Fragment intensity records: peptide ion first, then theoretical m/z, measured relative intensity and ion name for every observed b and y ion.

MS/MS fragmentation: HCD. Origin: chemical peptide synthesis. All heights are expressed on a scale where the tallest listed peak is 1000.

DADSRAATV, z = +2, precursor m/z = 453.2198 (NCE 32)
<pre>
[118.086:287] y1+
[187.071:356] b2+
[219.134:287] y2+
[302.098:57] b3+
[308.638:23] b6++
[517.309:57] y5+
[545.231:115] b5+
[604.341:494] y6+
[616.269:149] b6+
[687.306:379] b7+
[719.368:1000] y7+
[788.353:230] b8+
[790.405:23] y8+
</pre>

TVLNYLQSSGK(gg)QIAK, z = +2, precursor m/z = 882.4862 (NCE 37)
<pre>
[147.113:190] y1+
[201.123:1000] b2+
[218.150:220] y2+
[314.207:170] b3+
[331.234:100] y3+
[428.250:160] b4+
[459.293:170] y4+
[591.314:170] b5+
[701.430:90] y5+
[758.452:180] y6+
[845.484:220] y7+
[932.516:490] y8+
[1006.520:40] b9+
[1060.575:210] y9+
[1173.659:270] y10+
[1336.722:70] y11+
[1450.765:70] y12+
</pre>

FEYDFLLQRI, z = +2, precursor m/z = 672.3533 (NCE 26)
<pre>
[277.118:710] b2+
[288.203:120] y2+
[416.262:220] y3+
[440.182:50] b3+
[529.346:370] y4+
[534.298:50] y8++
[555.209:130] b4+
[606.806:40] b9++
[642.430:340] y5+
[702.277:60] b5+
[789.498:330] y6+
[815.361:70] b6+
[904.525:430] y7+
[1067.588:1000] y8+
[1196.631:90] y9+
</pre>

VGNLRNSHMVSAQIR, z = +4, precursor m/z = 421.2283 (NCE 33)
<pre>
[157.097:30] b2+
[175.119:220] y1+
[288.203:120] y2+
[337.171:10] b9+++
[416.262:130] y3+
[439.733:150] b8++
[471.253:50] y8++
[487.299:180] y4+
[505.253:170] b9++
[509.272:20] y13+++
[528.279:330] y14+++
[571.790:10] y10++
[574.331:1000] y5+
[598.304:40] b11++
[649.841:20] y11++
[673.399:700] y6+
[706.383:30] y12++
[741.400:60] b7+
[804.440:380] y7+
[878.459:40] b8+
</pre>

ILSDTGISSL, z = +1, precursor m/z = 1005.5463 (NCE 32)
<pre>
[132.102:24] y1+
[219.134:98] y2+
[227.175:305] b2+
[306.166:134] y3+
[314.207:98] b3+
[419.250:24] y4+
[429.234:134] b4+
[476.271:24] y5+
[530.282:134] b5+
[577.319:73] y6+
[587.304:1000] b6+
[700.388:183] b7+
[779.378:12] y8+
[787.420:73] b8+
[874.452:37] b9+
[892.462:24] y9+
</pre>

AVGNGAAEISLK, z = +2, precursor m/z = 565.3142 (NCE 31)
<pre>
[147.113:70] y1+
[171.113:510] b2+
[228.134:100] b3+
[260.197:50] y2+
[342.177:40] b4+
[347.229:220] y3+
[399.199:20] b5+
[451.751:10] y9++
[460.313:150] y4+
[470.236:20] b6+
[529.796:20] y11++
[589.356:140] y5+
[660.393:360] y6+
[731.430:150] y7+
[788.451:340] y8+
[902.494:140] y9+
[959.516:1000] y10+
</pre>

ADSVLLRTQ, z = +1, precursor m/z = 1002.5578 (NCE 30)
<pre>
[147.076:10] y1+
[248.124:30] y2+
[274.103:40] b3+
[373.172:50] b4+
[486.256:80] b5+
[517.309:20] y4+
[599.340:30] b6+
[755.441:130] b7+
[816.494:1000] y7+
[856.489:60] b8+
</pre>

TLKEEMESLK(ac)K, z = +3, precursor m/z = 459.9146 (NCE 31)
<pre>
[147.113:360] y1+
[215.139:170] b2+
[259.171:30] y4++
[301.163:20] b5++
[317.218:820] y2+
[430.302:280] y3+
[472.277:120] b4+
[517.334:1000] y4+
[582.302:370] y9++
[601.319:520] b5+
[638.844:100] y10++
[646.377:490] y5+
[732.360:150] b6+
[777.417:40] y6+
[906.460:90] y7+
[1035.503:170] y8+
</pre>

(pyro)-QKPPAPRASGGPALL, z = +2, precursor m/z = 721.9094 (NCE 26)
<pre>
[240.134:60] b2+
[245.186:90] y2+
[337.187:60] b3+
[413.276:40] y4+
[505.277:110] b5+
[515.775:20] b11++
[553.819:20] y12++
[564.301:60] b12++
[599.820:730] b13++
[602.346:1000] y13++
[656.362:970] b14++
[829.468:10] b8+
[916.500:20] b9+
[938.542:110] y10+
[973.521:20] b10+
[1009.579:10] y11+
[1030.543:60] b11+
[1106.632:70] y12+
[1198.633:150] b13+
[1203.684:50] y13+
[1311.717:10] b14+
</pre>

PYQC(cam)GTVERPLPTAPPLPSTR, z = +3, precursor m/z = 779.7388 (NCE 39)
<pre>
[175.119:560] y1+
[182.103:30] y3++
[230.629:30] y4++
[261.123:680] b2+
[276.167:130] y2+
[335.698:40] y6++
[363.199:30] y3+
[384.224:300] y7++
[389.182:250] b3+
[460.251:570] y4+
[518.793:20] y10++
[546.251:40] b9++
[549.213:40] b4+
[573.336:100] y5+
[575.335:30] y11++
[670.388:640] y6+
[701.912:260] y13++
[766.433:50] y14++
[767.441:1000] y7+
[815.967:90] y15++
[838.478:200] y8+
[866.491:120] y16++
[895.002:510] y17++
[939.526:140] y9+
[975.017:680] y18++
[1031.525:110] b19++
[1036.579:560] y10+
[1039.047:480] y19++
[1120.578:230] y20++
[1149.663:40] y11+
[1246.715:580] y12+
</pre>

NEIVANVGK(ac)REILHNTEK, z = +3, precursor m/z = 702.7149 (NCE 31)
<pre>
[147.113:60] y1+
[244.093:380] b2+
[357.177:270] b3+
[491.246:70] y4+
[628.305:70] y5+
[683.875:70] y11++
[733.410:30] y12++
[741.389:20] y6+
[790.431:190] y13++
[825.950:670] y14++
[875.484:1000] y15++
[932.026:700] y16++
[996.547:30] y17++
</pre>

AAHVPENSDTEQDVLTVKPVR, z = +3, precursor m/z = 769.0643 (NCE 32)
<pre>
[175.119:90] y1+
[280.140:1000] b3+
[350.229:40] y6++
[371.240:280] y3+
[379.209:390] b4+
[406.771:50] y7++
[456.305:40] y8++
[461.207:10] b9++
[499.335:200] y4+
[511.731:30] b10++
[513.819:10] y9++
[576.252:10] b11++
[577.848:20] y10++
[598.404:120] y5+
[605.304:20] b6+
[692.893:20] y12++
[697.795:70] b13++
[699.451:330] y6+
[719.347:20] b7+
[747.329:20] b14++
[806.379:20] b8+
[812.535:280] y7+
[850.944:50] y15++
[911.604:120] y8+
[915.466:30] y16++
[921.406:50] b9+
[963.992:570] y17++
[1013.526:50] y18++
[1022.454:50] b10+
[1026.631:130] y9+
[1151.496:40] b11+
[1154.689:90] y10+
[1283.732:50] y11+
[1384.779:60] y12+
[1394.582:40] b13+
[1499.806:20] y13+
[1586.838:20] y14+
[1700.881:20] y15+
</pre>

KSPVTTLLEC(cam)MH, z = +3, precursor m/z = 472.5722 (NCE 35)
<pre>
[156.077:1000] y1+
[157.097:20] b3++
[216.134:10] b2+
[287.117:140] y2+
[313.187:20] b3+
[345.141:30] y5++
[412.255:40] b4+
[447.148:160] y3+
[513.303:40] b5+
[576.190:220] y4+
[614.351:140] b6+
[689.275:240] y5+
[727.435:90] b7+
[802.359:40] y6+
</pre>